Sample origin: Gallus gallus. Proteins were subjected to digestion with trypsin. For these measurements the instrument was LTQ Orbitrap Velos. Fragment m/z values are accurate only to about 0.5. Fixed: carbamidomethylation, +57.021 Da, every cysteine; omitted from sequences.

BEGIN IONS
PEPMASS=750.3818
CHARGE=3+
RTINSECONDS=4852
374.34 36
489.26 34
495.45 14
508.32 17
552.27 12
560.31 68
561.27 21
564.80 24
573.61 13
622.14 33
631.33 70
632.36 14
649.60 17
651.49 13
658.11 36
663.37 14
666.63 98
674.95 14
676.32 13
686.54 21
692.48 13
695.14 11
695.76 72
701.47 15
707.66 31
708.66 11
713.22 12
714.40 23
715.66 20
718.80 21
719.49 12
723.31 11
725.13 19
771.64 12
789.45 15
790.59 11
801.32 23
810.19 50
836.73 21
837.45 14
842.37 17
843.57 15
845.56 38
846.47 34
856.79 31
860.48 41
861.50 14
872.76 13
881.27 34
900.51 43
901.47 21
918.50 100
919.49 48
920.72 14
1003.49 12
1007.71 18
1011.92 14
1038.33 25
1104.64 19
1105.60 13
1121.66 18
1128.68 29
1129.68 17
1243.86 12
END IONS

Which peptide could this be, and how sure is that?
ELYRGGLEPINFQTAADQAR
Probability: 99%

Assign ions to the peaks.
374.34 = y3, 489.26 = y4, 560.31 = y5, 631.33 = y6, 860.48 = y8, 1121.66 = y10, 666.63 = y12++, 707.66 = y19+++, 676.32 = b6, 789.45 = b7, 918.50 = b8, 508.32 = b9++, 1128.68 = b10, 564.80 = b10++, 622.14 = b11++, 695.76 = b12++, 810.19 = b14++, 845.56 = b15++, 881.27 = b16++, 1038.33 = b19++, 714.40 = y7-H2O, 900.51 = b8-H2O, 686.54 = b12-H2O++, 632.36 = y6 13C, 861.50 = y8 13C, 919.49 = b8 13C, 1129.68 = b10 13C